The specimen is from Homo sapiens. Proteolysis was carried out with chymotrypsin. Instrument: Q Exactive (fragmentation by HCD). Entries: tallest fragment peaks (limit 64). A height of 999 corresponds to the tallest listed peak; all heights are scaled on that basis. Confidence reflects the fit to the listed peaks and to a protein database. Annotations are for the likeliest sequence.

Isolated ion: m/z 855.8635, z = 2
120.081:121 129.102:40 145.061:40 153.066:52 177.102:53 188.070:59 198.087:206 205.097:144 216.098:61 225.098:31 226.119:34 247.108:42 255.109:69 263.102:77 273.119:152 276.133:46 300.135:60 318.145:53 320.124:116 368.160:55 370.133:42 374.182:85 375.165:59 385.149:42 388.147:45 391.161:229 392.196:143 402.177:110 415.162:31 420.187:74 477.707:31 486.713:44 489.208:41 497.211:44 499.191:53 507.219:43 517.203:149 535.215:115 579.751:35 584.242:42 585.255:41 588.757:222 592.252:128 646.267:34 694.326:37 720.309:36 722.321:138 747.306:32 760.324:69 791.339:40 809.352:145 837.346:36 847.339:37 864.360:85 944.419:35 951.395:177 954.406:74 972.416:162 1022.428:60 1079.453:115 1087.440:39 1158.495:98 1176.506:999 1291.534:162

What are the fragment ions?
205.097: y1
368.160: y2
592.252: y4
720.309: y5
864.360: y7
951.395: y8
1022.428: y9
1079.453: y10
1176.506: y11
588.757: y11 2+
1291.534: y12
646.267: y12 2+
145.061: b2
216.098: b3
273.119: b4
420.187: b5
535.215: b6
760.324: b9
1158.495: y11-H2O
579.751: y11-H2O 2+
198.087: b3-H2O
255.109: b4-H2O
402.177: b5-H2O
517.203: b6-H2O
507.219: a6
847.339: precursor-NH3 2+
225.098: internal-HS
226.119: internal-PGA
263.102: internal-FD
276.133: internal-AGF
320.124: internal-GFD
391.161: internal-AGFD
120.081: imm(F)

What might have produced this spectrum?
#1 GSAGFDPGASGSQHSYW (confident, 99%)

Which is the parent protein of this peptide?
DnaJ homolog subfamily A member 3, mitochondrial (DNAJA3, Q96EY1), residues 158 to 174.